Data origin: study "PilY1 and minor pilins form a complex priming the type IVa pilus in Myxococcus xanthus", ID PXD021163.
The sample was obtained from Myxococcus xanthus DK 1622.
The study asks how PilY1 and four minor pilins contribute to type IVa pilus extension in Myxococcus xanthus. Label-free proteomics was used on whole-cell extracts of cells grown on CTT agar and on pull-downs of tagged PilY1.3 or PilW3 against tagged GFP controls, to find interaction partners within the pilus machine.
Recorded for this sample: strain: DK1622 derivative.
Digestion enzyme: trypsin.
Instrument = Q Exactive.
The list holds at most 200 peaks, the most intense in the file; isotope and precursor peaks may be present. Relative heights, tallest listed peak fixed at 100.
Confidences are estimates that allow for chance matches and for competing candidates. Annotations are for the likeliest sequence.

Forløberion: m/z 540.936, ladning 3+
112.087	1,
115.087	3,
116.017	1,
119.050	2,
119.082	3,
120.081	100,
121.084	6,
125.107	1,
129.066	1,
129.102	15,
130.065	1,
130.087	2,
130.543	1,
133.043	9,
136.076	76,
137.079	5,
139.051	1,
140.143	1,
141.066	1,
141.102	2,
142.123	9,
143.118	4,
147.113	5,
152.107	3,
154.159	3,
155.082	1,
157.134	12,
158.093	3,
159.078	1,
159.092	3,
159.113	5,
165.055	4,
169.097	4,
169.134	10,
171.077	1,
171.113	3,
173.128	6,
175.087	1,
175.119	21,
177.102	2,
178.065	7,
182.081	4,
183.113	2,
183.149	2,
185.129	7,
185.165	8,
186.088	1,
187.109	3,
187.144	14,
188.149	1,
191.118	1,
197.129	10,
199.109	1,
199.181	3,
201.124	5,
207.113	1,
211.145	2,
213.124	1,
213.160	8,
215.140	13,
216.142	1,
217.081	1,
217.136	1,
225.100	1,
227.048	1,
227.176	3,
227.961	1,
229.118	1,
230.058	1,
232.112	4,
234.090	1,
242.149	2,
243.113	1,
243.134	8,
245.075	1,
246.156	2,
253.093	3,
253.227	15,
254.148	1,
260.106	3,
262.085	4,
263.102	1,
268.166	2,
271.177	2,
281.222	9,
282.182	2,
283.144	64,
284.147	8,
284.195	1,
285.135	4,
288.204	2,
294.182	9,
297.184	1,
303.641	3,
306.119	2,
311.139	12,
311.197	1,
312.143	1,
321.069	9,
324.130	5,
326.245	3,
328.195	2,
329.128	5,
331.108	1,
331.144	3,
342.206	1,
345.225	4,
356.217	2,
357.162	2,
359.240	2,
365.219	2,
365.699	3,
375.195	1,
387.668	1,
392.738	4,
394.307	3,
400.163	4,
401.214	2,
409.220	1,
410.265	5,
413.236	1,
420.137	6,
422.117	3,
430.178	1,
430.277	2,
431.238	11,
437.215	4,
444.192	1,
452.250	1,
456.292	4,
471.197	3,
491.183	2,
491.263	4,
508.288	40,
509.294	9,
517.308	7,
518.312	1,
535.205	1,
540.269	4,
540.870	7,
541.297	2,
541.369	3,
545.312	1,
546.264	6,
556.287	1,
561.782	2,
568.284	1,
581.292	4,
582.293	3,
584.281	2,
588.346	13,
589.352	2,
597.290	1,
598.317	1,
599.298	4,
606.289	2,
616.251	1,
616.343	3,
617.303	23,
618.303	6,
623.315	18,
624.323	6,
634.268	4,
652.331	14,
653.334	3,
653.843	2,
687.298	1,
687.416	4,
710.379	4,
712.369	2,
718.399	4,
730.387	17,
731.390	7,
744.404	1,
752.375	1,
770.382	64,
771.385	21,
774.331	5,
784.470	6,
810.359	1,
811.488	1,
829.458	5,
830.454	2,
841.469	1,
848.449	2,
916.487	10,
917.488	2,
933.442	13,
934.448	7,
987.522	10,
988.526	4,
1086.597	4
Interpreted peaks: 147.11 (y1 +K), 294.18 (y2 +F), 431.24 (y3 +H), 546.26 (y4 +D), 617.30 (y5 +A), 730.39 (y6 +I), 365.70 (y6++), 829.46 (y7 +V), 916.49 (y8 +S), 987.52 (y9 +A), 1086.60 (y10 +V), 215.14 (b2 +LT), 535.21 (b4 +C[Carbamidomethyl]C[Carbamidomethyl]), 634.27 (b5 +V), 129.10 (y1-H2O), 130.09 (y1-NH3), 599.30 (y5-H2O), 712.37 (y6-H2O), 197.13 (b2-H2O), 357.16 (b3-H2O), 616.25 (b5-H2O), 687.30 (b6-H2O), 774.33 (b7-H2O), 187.14 (a2), 284.20 (VIA internal), 324.13 (ADH internal), 331.14 (C[Carbamidomethyl]VA internal), 400.16 (DHF internal), 420.14 (C[Carbamidomethyl]C[Carbamidomethyl]V internal), 422.12 (TC[Carbamidomethyl]C[Carbamidomethyl] internal), 437.22 (IADH internal), 471.20 (ADHF internal), 120.08 (immonium F), 133.04 (immonium C(cam)), 121.08 (immonium F 13C), 188.15 (a2 13C), 216.14 (b2 13C), 618.30 (y5 13C), 731.39 (y6 13C), 917.49 (y8 13C), 988.53 (y9 13C)
Possible peptides:
  LTC[Carbamidomethyl]C[Carbamidomethyl]VASVIADHFK (99%)
Explained intensity: 31%; Backbone bonds with an ion: 11 of 13; From protein: Peptidase, M20 (Glutamate carboxypeptidase) family (MXAN_0543, Q1DEW1); Location: 512-525; Residues the ladder does not order: L1-T2
Probable co-eluting peptide: ALPPVASEAPVASALAR, 3+, precursor 540.64. Ions: 175.12 (y1), 185.13 (b2), 246.16 (y2), 282.18 (b3), 359.24 (y3), 430.28 (y4), 517.31 (y5), 588.35 (y6), 687.42 (y7), 784.47 (y8)